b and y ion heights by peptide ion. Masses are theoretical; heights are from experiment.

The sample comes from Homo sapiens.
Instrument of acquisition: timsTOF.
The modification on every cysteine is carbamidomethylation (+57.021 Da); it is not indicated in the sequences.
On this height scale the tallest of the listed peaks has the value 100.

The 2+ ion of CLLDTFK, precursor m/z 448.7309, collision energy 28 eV
294.181 74 y2+
395.229 95 y3+
502.233 84 b4+
510.256 64 y4+
623.340 99 y5+
736.424 100 y6+

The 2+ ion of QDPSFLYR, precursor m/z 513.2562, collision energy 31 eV
244.093 59 b2+
338.182 30 y2+
451.266 33 y3+
598.335 11 y4+
685.367 26 y5+
782.420 100 y6+
897.446 28 y7+

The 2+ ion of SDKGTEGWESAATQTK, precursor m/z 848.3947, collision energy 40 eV
376.219 100 y3+
388.183 45 b4+
489.230 85 b5+
618.273 84 b6+
706.373 24 y7+
835.416 22 y8+
990.416 76 b9+
1021.495 72 y9+
1219.523 47 b12+
1308.607 16 y12+
1365.628 46 y13+